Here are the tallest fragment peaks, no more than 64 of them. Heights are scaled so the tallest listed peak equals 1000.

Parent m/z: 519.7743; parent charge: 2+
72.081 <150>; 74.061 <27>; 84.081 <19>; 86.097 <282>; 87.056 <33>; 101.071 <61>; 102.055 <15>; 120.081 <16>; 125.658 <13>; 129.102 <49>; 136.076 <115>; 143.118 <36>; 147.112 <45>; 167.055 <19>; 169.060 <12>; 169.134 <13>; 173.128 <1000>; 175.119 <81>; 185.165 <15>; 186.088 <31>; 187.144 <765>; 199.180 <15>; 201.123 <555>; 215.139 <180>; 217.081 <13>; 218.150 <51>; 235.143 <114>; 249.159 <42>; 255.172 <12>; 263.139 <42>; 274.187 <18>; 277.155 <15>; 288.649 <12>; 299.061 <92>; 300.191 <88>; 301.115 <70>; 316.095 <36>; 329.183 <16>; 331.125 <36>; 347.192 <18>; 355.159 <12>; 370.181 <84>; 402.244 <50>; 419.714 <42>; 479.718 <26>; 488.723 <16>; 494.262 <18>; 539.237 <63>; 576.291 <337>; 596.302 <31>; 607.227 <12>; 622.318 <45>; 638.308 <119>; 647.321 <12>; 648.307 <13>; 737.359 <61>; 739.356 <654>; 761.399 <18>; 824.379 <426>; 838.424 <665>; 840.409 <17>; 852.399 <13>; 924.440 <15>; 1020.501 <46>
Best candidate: SIVYC(pam)QVR (90%)
Modified residues: propionamide on C5 | Error: +1.2 ppm | Bonds covered: 6 of 7 | Order taken from the database: S1-I2
Ion assignments: {"a2": 173.128, "y6": 838.424, "y5": 739.356, "b2": 201.123, "y4": 576.291, "imm. L/I": 86.097, "imm. V": 72.081, "imm. Y": 136.076, "internal VY-CO": 235.143, "b3": 300.191, "y5++": 370.181, "y1": 175.119, "imm. Q": 101.071, "y3": 402.244, "internal VY": 263.139, "y6++": 419.714, "y2": 274.187, "y4++": 288.649}

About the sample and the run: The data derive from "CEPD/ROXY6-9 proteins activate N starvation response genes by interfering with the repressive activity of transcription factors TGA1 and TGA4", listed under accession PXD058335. The sample material stems from Arabidopsis thaliana. Proximity labeling (TurboID) was used to identify proteins near the glutaredoxin-like protein ROXY9/CEPD in Arabidopsis roots, to understand how CEPDs activate nitrogen starvation response genes through TGA1/TGA4 transcription factors. Roots from UBQ10:HA2-TurboID-ROXY9 lines (cepd quadruple mutant background) and a UBQ10:HA2-TurboID control line, grown under full-nutrition or full-to-low nitrogen transfer regimes, were biotin-labeled in 4 independent experiments. Roots labeled with 150 µM biotin for 1 h; streptavidin bead enrichment of biotinylated proteins, SDS-PAGE in-gel trypsin digest, C18 StageTip cleanup; nanoLC-MS/MS on Q Exactive HF, DDA top10 HCD. Proteolysis was carried out with trypsin. Source instrument: Q Exactive HF. Fragment peaks have been charge-reduced to 1+ wherever their charge could be determined.